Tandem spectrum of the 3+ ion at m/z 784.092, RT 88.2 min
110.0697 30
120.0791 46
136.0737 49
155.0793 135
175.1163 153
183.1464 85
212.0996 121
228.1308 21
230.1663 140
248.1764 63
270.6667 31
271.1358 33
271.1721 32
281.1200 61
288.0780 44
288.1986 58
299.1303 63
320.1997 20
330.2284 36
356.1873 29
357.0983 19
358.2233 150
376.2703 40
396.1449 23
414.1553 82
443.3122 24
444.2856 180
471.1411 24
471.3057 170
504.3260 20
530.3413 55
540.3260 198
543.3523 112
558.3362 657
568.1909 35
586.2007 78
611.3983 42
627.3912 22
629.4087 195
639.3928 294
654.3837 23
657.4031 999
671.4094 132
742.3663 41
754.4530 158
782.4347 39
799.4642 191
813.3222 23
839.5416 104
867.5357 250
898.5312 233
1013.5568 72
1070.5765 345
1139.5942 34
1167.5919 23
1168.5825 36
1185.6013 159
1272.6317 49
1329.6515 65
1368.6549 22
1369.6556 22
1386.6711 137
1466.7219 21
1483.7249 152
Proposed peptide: [+229.1629]-QLSVPIPGGSN[+0.9840]GDVQQVGVIR 99%
Formula: C99[13C]4H173N28[15N]O33
Theoretical neutral mass: 2349.2855 Da
Matched intensity: 89%
Cleavages seen: 19 of 20
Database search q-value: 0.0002
Organism: Mus musculus
Neutral mass: 2349.254 Da
Order not shown by the fragments: G18-V19
Peak assignments: 175.1163 y_1+, 288.1986 y_2+, 444.2856 y_4+, 543.3523 y_5+, 671.4094 y_6+, 799.4642 y_7+, 898.5312 y_8+, 1013.5568 y_9+, 1070.5765 y_10+, 1185.6013 y_11+, 1272.6317 y_12+, 1329.6515 y_13+, 1386.6711 y_14+, 1483.7249 y_15+, 742.3663 y_15++, 358.2233 b_1+, 471.3057 b_2+, 558.3362 b_3+, 657.4031 b_4+, 754.4530 b_5+, 867.5357 b_6+, 271.1721 y_2-NH3+, 654.3837 y_6-NH3+, 782.4347 y_7-NH3+, 1167.5919 y_11-H2O+, 1168.5825 y_11-NH3+, 1368.6549 y_14-H2O+, 1369.6556 y_14-NH3+, 540.3260 b_3-H2O+, 639.3928 b_4-H2O+, 330.2284 a_1+, 443.3122 a_2+, 530.3413 a_3+, 629.4087 a_4+, 839.5416 a_6+, 155.0793 int PG, 212.0996 int PGG, 228.1308 int VQ, 288.0780 int N[+0.9840]GD, 299.1303 int PGGS, 356.1873 int VQQ, 414.1553 int PGGSN[+0.9840], 230.1663 tag ion

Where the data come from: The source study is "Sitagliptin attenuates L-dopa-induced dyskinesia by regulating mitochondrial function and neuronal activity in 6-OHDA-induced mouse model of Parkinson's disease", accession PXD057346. Taxon: Mus musculus. Recorded for this sample: run type: fraction series; material: striatum; mixed conditions: vehicle + L-dopa and sitagliptin + L-dopa; fraction: fraction 01. Protein digestion was performed with trypsin. Acquisition: HCD on Orbitrap Exploris 240.